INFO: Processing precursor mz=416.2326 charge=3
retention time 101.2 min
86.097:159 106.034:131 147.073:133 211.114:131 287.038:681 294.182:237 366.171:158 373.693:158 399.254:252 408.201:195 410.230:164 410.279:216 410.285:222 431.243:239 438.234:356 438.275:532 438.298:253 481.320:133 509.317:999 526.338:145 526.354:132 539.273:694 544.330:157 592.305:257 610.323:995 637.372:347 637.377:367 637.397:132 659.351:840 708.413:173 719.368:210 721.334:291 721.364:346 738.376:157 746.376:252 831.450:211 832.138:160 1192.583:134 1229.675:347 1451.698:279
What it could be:
1. ARPLAQATYQK (very high)
Modified residues: none | Theoretical neutral mass: 1245.6830 Da | Intensity explained: 31% | Bond coverage: 4 of 10 | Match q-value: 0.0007 | Organism: Helicobacter pylori
Interpreted peaks: y3 (438.234); y5 (610.323); y6 (738.376); b5 (509.317); b6 (637.377); b7 (708.413); y5-H2O (592.305); a5 (481.320); parent-H2O+++ (410.230); L/I immonium (86.097)

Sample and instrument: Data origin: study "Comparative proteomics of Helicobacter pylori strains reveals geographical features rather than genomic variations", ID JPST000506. Sample conditions: organism: Helicobacter pylori. The digest was prepared with trypsin.